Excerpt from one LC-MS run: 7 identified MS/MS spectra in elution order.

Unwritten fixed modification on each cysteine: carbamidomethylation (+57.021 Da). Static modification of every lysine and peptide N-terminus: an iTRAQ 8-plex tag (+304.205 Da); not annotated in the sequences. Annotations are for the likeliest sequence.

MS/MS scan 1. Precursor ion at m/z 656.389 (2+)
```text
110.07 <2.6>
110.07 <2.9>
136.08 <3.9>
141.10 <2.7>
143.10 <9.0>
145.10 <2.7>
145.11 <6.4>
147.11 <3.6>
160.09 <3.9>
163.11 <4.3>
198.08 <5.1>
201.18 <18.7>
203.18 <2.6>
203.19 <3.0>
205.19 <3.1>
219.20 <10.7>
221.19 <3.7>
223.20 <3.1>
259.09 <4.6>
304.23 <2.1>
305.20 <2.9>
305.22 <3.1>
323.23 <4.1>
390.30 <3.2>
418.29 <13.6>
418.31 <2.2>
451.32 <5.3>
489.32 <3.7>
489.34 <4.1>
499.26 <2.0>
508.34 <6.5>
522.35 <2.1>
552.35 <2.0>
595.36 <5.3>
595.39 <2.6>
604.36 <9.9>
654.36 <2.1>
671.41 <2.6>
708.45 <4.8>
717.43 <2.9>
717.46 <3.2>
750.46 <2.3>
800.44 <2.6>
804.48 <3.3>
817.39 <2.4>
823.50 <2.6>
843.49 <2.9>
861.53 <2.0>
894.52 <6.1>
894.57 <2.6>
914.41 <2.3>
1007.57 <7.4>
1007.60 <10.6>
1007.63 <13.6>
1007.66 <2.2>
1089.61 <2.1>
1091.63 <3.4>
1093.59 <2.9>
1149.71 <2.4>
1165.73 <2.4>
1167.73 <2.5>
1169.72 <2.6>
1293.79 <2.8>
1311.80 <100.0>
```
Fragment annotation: 451.32 [y_1] | 508.34 [y_2] | 595.36 [y_3] | 708.45 [y_4] | 823.50 [y_5] | 894.52 [y_6] | 418.29 [b_1] | 489.34 [b_2] | 604.36 [b_3] | 717.46 [b_4] | 804.48 [b_5] | 861.53 [b_6] | 843.49 [b_6-H2O] | 390.30 [a_1] | 1311.80 [parent]
First choice: LADLSGK
Probability: 0.99
Molecular formula: C44[13C]14H102N14[15N]2O17 | Intensity explained: 47%

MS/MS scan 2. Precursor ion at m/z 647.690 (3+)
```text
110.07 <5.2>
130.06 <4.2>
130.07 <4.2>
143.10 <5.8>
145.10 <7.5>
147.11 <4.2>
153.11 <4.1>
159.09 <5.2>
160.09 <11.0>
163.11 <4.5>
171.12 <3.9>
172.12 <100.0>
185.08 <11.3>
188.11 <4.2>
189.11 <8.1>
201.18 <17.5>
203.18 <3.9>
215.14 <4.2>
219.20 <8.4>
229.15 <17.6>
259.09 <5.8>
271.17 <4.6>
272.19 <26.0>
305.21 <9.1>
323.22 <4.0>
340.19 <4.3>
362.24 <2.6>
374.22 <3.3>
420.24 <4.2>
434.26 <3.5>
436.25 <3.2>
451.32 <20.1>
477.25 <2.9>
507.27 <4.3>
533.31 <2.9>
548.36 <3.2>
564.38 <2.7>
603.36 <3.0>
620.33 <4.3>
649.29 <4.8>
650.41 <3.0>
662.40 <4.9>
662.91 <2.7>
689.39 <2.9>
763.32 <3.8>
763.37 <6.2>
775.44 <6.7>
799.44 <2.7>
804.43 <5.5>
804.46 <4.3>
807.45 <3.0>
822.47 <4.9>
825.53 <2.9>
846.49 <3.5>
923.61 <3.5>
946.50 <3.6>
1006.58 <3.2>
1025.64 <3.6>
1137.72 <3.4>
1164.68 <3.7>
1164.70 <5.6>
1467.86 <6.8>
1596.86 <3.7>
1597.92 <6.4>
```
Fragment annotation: 451.32 [y_1] | 650.41 [y_3] | 420.24 [b_1] | 507.27 [b_2] | 804.43 [b_5-H2O] | 305.21 [whole tag]
First choice: DSLTTLAVDAAQK
Probability: 0.90
Molecular formula: C70[13C]14H145N21[15N]2O28 | Intensity explained: 10%

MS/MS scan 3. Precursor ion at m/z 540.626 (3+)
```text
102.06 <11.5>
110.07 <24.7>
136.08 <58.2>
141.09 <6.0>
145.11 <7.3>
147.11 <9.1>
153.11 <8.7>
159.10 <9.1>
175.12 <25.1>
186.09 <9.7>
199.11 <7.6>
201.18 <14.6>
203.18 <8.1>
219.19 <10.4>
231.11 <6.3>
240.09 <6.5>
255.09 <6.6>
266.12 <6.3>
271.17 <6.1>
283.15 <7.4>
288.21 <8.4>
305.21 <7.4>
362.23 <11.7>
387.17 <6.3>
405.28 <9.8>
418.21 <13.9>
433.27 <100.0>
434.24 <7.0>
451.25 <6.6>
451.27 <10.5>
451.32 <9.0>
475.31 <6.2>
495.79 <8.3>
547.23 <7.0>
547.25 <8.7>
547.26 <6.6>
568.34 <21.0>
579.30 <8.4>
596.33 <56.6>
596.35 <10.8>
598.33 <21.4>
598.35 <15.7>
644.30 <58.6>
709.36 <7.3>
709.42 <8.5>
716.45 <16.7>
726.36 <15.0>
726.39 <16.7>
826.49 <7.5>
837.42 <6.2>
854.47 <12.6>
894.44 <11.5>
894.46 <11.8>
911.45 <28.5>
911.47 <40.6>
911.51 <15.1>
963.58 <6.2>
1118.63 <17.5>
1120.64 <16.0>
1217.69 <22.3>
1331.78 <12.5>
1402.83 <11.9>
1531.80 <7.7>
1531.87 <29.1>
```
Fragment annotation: 175.12 [y_1] | 288.21 [y_2] | 451.27 [y_3] | 598.33 [y_4] | 726.39 [y_5] | 854.47 [y_6] | 911.47 [y_7] | 433.27 [b_1] | 596.33 [b_2] | 709.42 [b_3] | 894.46 [b_5] | 271.17 [y_2-NH3] | 434.24 [y_3-NH3] | 709.36 [y_5-NH3] | 837.42 [y_6-NH3] | 894.44 [y_7-NH3] | 579.30 [b_2-NH3] | 405.28 [a_1] | 568.34 [a_2] | 186.09 [int. GQ] | 136.08 [immonium Y] | 305.21 [whole tag]
First choice: QYLGQQFYLR
Probability: 0.99
Molecular formula: C69[13C]7H114N19[15N]O19 | Intensity explained: 47%
Probable second peptide in the scan: GILQHHQVIAEFEEIPEENR (5+, m/z 539.28): 418.21 [y_3] | 547.25 [y_4] | 644.30 [y_5] | 716.45 [b_4] | 1118.63 [b_7] | 1217.69 [b_8]

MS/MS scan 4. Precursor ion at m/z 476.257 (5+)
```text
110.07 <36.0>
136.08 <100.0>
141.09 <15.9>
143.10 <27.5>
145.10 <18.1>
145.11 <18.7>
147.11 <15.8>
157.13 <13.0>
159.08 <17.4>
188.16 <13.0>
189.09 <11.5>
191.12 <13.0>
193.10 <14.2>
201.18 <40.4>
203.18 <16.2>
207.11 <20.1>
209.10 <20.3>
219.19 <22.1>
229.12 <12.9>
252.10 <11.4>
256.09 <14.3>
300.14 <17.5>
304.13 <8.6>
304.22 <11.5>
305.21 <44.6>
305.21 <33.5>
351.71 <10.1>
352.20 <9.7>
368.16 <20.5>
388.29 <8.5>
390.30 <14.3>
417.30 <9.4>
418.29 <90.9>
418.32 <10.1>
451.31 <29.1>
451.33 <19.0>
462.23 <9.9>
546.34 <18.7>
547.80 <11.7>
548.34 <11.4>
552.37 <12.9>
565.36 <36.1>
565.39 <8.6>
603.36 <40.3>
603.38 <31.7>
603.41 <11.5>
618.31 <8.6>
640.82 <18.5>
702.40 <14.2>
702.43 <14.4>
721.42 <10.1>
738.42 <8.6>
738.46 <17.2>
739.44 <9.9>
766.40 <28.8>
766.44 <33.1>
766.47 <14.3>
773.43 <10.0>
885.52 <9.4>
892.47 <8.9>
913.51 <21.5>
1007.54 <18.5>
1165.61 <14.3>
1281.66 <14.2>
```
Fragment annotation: 451.31 [y_1] | 565.36 [y_2] | 702.43 [y_3] | 351.71 [y_3++] | 773.43 [y_4] | 1007.54 [y_6] | 547.80 [y_7++] | 1165.61 [y_8] | 640.82 [y_9++] | 418.29 [b_1] | 546.34 [b_2] | 603.38 [b_3] | 766.44 [b_4] | 913.51 [b_5] | 548.34 [y_2-NH3] | 390.30 [a_1] | 159.08 [int. AS] | 209.10 [int. AH] | 229.12 [int. ID] | 252.10 [int. HN] | 368.16 [int. GYF] | 110.07 [immonium H] | 136.08 [immonium Y] | 305.21 [whole tag]
First choice: LQGYFAIDASSFAHNK
Probability: 0.99
Molecular formula: C95[13C]14H165N27[15N]2O30 | Intensity explained: 50%

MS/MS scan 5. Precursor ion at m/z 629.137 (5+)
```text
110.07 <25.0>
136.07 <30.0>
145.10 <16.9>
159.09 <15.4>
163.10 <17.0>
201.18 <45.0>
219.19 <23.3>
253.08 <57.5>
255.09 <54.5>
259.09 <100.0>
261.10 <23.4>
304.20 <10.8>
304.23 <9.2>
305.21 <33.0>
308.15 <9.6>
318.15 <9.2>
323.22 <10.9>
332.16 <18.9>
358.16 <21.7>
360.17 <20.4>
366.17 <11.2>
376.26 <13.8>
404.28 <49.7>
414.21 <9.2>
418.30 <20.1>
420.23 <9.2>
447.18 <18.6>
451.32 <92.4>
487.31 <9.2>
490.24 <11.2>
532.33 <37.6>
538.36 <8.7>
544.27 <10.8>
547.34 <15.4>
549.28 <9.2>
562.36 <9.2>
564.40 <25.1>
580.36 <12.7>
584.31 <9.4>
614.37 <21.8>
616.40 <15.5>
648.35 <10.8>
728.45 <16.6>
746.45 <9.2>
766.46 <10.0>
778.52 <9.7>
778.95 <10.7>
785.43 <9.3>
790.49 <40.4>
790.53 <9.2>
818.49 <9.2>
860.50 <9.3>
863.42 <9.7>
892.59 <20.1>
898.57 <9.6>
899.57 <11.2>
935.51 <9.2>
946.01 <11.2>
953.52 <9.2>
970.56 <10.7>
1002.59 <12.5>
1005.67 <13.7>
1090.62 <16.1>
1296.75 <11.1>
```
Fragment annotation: 451.32 [y_1] | 580.36 [y_2] | 790.49 [y_4] | 1090.62 [y_6] | 946.01 [y_14++] | 404.28 [b_1] | 532.33 [b_2] | 746.45 [b_4] | 728.45 [b_4-H2O] | 332.16 [int. PYA] | 414.21 [int. LHY] | 447.18 [int. PYAD] | 110.07 [immonium H] | 136.07 [immonium Y] | 305.21 [whole tag]
First choice: VQLTATSFVPYADAAVLHYPLEK
Probability: 0.90
Molecular formula: C133[13C]14H229N33[15N]2O40 | Intensity explained: 33%

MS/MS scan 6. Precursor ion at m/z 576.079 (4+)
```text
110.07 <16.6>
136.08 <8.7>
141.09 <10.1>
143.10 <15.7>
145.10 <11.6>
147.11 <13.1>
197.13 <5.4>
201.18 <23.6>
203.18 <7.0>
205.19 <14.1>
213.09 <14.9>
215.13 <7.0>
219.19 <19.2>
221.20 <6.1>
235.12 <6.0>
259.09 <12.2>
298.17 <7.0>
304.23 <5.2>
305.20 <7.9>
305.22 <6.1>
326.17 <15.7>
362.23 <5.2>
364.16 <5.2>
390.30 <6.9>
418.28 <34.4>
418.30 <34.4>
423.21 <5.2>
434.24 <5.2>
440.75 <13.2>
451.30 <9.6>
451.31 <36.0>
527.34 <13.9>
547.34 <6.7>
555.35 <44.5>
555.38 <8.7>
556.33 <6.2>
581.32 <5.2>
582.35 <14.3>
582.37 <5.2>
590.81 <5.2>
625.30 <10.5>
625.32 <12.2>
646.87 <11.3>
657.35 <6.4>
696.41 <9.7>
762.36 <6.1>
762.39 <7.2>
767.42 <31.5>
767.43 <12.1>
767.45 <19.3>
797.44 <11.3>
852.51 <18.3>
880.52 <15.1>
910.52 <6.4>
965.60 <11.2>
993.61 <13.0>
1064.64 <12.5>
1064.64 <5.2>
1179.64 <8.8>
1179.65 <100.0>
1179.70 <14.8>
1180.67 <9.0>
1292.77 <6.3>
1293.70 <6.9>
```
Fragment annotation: 451.31 [y_1] | 582.35 [y_2] | 696.41 [y_3] | 797.44 [y_4] | 910.52 [y_5] | 418.30 [b_1] | 555.35 [b_2] | 767.43 [b_4] | 880.52 [b_5] | 440.75 [b_5++] | 993.61 [b_6] | 1064.64 [b_7] | 1179.65 [b_8] | 1292.77 [b_9] | 646.87 [b_9++] | 581.32 [b_8-H2O++] | 390.30 [a_1] | 527.34 [a_2] | 852.51 [a_5] | 965.60 [a_6] | 213.09 [int. PD] | 235.12 [int. HP] | 326.17 [int. PDL] | 625.32 [int. PDLLAD] | 110.07 [immonium H] | 1180.67 [b_8 13C]
First choice: IHPDLLADIVITNMK
Probability: 0.99
Molecular formula: C90[13C]14H177N25[15N]2O28S | Intensity explained: 54%

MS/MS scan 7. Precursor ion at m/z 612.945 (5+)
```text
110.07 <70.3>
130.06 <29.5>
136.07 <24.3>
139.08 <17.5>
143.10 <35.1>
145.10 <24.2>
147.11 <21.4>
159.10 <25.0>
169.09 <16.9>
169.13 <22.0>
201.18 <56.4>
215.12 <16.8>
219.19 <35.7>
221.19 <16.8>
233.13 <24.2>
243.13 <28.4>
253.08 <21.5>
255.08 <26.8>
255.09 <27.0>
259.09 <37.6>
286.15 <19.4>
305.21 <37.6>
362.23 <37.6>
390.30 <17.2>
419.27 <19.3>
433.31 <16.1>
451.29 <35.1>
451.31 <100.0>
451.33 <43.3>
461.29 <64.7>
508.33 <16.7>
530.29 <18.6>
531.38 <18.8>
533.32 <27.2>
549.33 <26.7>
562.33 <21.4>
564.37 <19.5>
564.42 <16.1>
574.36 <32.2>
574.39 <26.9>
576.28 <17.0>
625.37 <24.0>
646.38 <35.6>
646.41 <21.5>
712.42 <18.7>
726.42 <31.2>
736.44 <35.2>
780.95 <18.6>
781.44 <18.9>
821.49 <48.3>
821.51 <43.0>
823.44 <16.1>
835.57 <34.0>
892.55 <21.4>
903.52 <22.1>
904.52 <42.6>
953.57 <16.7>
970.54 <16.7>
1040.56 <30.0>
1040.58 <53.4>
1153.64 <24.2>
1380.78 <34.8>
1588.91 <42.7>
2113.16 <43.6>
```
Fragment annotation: 451.33 [y_1] | 736.44 [y_4] | 531.38 [b_2] | 646.41 [b_3] | 903.52 [b_5] | 1040.58 [b_6] | 1153.64 [b_7] | 1380.78 [b_9] | 726.42 [b_10++] | 1588.91 [b_11] | 530.29 [b_11+++] | 2113.16 [b_17] | 433.31 [y_1-H2O] | 390.30 [a_1] | 110.07 [immonium H] | 305.21 [whole tag]
First choice: ILDWAHIINAHIISGPGIVDGLK
Probability: 0.99
Molecular formula: C128[13C]14H230N36[15N]2O36 | Intensity explained: 28%

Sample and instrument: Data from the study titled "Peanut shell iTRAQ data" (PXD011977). The biological source of the sample is Arachis hypogaea. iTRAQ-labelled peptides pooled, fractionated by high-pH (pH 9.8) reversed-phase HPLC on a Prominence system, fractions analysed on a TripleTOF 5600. For digestion, trypsin was used. The instrument in this experiment was TripleTOF 5600.